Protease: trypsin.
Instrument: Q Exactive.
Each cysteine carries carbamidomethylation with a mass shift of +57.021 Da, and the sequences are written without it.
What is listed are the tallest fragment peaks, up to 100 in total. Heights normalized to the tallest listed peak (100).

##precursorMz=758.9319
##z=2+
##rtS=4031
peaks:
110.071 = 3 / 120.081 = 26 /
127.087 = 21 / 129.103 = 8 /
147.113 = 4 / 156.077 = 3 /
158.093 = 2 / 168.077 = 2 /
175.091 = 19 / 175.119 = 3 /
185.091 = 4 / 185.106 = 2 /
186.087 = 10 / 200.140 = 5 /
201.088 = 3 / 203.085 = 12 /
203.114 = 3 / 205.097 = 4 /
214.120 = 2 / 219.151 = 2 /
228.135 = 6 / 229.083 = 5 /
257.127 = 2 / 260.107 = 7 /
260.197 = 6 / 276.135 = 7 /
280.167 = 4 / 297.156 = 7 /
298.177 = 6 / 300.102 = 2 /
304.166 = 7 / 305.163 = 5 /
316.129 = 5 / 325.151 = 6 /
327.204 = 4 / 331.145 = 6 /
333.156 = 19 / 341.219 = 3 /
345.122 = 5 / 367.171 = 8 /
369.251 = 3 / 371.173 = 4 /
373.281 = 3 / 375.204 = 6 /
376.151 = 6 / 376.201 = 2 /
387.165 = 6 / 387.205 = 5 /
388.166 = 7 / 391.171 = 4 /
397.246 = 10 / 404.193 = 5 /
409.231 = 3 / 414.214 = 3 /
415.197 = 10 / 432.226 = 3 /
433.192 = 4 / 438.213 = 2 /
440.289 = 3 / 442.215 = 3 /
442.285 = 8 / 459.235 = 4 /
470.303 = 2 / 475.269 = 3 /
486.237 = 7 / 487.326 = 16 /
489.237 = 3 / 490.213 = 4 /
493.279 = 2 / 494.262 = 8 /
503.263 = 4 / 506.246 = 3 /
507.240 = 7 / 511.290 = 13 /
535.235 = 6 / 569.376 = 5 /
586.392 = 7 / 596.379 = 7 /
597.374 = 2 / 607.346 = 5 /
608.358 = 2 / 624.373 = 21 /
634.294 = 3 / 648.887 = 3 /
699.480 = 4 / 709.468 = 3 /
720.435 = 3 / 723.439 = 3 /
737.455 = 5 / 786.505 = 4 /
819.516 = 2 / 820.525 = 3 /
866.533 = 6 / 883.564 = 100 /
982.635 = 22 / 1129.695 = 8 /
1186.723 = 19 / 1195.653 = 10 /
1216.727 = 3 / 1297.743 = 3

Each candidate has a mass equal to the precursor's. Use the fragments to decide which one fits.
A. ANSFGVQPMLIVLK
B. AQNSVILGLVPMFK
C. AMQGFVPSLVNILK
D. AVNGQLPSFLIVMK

Final answer: C, AMQGFVPSLVNILK. b and y ion matches: 3 for A, 1 for B, 16 for C and 1 for D.

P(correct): 99%
Peak identities: 147.113 [y1], 260.197 [y2], 373.281 [y3], 487.326 [y4], 586.392 [y5], 699.480 [y6], 786.505 [y7], 883.564 [y8], 442.285 [y8^2], 982.635 [y9], 1129.695 [y10], 1186.723 [y11], 203.085 [b2], 331.145 [b3], 388.166 [b4], 535.235 [b5], 129.103 [y1-H2O], 470.303 [y4-NH3], 866.533 [y8-NH3], 1297.743 [y12-NH3], 648.887 [y12-H2O^2], 175.091 [a2], 507.240 [a5], 158.093 [internal-QG-CO], 185.091 [internal-PS], 186.087 [internal-QG], 200.140 [internal-NI-CO], 205.097 [internal-GF], 214.120 [internal-VN], 228.135 [internal-NI], 260.107 [internal-MQ], 280.167 [internal-PSL-H2O], 298.177 [internal-PSL], 304.166 [internal-GFV], 327.204 [internal-LVN], 333.156 [internal-QGF], 341.219 [internal-NIL], 397.246 [internal-VPSL], 432.226 [internal-QGFV], 440.289 [internal-LVNI], 511.290 [internal-PSLVN], 624.373 [internal-PSLVNI], 120.081 [imm. F]